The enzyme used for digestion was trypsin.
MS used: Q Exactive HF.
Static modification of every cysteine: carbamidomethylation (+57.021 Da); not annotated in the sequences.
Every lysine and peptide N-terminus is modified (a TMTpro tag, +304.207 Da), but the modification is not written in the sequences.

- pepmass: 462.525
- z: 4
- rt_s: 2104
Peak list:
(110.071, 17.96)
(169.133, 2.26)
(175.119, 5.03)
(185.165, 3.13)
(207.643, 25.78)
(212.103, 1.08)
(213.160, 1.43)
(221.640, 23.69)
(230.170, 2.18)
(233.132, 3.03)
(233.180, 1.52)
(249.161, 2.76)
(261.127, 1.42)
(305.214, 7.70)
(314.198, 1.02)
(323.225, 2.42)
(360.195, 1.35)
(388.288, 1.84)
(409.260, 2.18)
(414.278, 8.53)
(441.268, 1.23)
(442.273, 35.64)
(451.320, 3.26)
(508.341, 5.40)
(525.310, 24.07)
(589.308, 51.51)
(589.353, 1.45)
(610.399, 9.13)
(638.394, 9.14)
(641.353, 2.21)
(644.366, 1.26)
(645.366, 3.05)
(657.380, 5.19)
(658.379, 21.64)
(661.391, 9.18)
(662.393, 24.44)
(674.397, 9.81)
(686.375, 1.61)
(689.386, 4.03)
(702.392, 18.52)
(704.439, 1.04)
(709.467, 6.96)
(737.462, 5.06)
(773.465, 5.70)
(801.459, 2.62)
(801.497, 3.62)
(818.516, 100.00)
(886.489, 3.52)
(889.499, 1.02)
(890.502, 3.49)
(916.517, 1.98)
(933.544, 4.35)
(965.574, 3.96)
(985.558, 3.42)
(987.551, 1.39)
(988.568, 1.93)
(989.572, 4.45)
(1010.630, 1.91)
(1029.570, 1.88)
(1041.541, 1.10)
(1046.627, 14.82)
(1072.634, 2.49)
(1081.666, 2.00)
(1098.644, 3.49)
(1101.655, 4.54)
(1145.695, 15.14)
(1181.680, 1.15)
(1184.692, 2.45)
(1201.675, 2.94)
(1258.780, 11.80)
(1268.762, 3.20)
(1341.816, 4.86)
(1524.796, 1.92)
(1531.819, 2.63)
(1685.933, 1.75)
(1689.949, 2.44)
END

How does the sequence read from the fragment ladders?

In neutral form, the 4+ precursor at m/z 462.525 has a mass of 1846.071 Da.

y series (read from the C-terminus; start 19.018, water plus a proton):
y1 175.119: +156.101 = R
y ion 818.516: +643.397 = a stretch that the mass alone does not identify
y ion 933.544: +115.028 = D
y ion 1046.627: +113.083 = L/I
y ion 1145.695: +99.068 = V
y ion 1258.780: +113.085 = L/I
Whole peptide (MH+) minus the last y ion: 588.30 = possibly H + M(+15.99), after taking off the terminal +304.21

Reading the b ions from the N-terminus, with a proton (1.007) as the start:
b1 442.273: +441.266 = H with the terminal +304.21
b2 589.308: +147.035 = M(+15.99)
b3 702.392: +113.084 = L/I
b4 801.459: +99.067 = V
b6 1029.570: +228.111 = possibly D + L/I, or E + V, or M + P

From these steps alone: HM[+15.9949]LVLD{643.397}R. Read L as L or I.

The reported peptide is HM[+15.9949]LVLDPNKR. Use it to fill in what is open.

Gap 643.397 -> PNK[+304.2071] (643.398)
The whole peptide comes to 1846.074 Da, against 1846.071 measured.

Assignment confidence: confident
Interpreted peaks: y1 = 175.119; y4 = 818.516; y5 = 933.544; y6 = 1046.627; y7 = 1145.695; y8 = 1258.780; b1 = 442.273; b1++ = 221.640; b2 = 589.308; b3 = 702.392; b4 = 801.459; b6 = 1029.570; y3-NH3 = 704.439; y4-NH3 = 801.497; y5-NH3 = 916.517; y9-CH4SO = 1341.816; b2-CH4SO = 525.310; b3-CH4SO = 638.394; b4-CH4SO = 737.462; b6-CH4SO = 965.574; a1 = 414.278; a3 = 674.397; a4 = 773.465; LV-CO internal = 185.165; PN internal = 212.103; LV internal = 213.160; M[+15.9949]L-CO internal = 233.132; M[+15.9949]L internal = 261.127; M[+15.9949]LV internal = 360.195; LVLD internal = 441.268; imm H = 110.071; tag ion = 305.214